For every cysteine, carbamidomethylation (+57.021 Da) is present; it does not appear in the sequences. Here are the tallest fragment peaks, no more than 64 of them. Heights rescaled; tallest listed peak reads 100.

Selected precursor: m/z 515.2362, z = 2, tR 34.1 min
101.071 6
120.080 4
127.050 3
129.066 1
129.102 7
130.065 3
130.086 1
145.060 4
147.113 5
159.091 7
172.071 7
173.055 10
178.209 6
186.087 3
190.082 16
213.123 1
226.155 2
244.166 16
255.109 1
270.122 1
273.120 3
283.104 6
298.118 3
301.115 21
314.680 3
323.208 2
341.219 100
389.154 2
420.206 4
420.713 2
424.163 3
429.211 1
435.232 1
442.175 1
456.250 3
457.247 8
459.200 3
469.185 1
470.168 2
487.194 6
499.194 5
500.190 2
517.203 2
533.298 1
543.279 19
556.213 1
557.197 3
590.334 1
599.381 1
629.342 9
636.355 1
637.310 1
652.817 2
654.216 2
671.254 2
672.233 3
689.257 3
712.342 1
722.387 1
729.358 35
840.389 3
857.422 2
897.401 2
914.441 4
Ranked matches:
* N(deam)GQWSDPPK: secure
Chemical formula: C45H64N12O16 | Calculated monoisotopic mass: 1028.4563 Da | Mass error: +1.5 ppm | Matched intensity: 76% | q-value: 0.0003 | Residues whose order the peaks leave open: none
Peak assignments: immonium Q = 101.071; y1-H2O = 129.102; y1-NH3 = 130.086; a2 = 145.060; y1 = 147.113; immonium W = 159.091; b2 = 173.055; GQ internal = 186.087; y2-H2O = 226.155; y2 = 244.166; a3 = 273.120; b3-H2O = 283.104; b3 = 301.115; y3-H2O = 323.208; y3 = 341.219; y7-H2O 2+ = 420.206; y7 2+ = 429.211; y4 = 456.250; a4 = 459.200; b4-H2O = 469.185; b4-NH3 = 470.168; b4 = 487.194; QWSD internal = 517.203; y5 = 543.279; b5-H2O = 556.213; b5-NH3 = 557.197; b6-H2O = 671.254; b6-NH3 = 672.233; b6 = 689.257; y6-NH3 = 712.342; y6 = 729.358; y7-NH3 = 840.389; y7 = 857.422; y8-NH3 = 897.401; y8 = 914.441

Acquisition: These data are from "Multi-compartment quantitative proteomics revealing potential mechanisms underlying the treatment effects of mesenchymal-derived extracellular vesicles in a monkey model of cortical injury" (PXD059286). The sample was obtained from Macaca mulatta. Sample conditions: material: depleted plasma; health: cortical injury of primary motor cortex; time: 14 days after injury (before second infusion). The protein sample was treated with trypsin for digestion. Note that the data were acquired on Orbitrap Fusion Lumos with HCD fragmentation.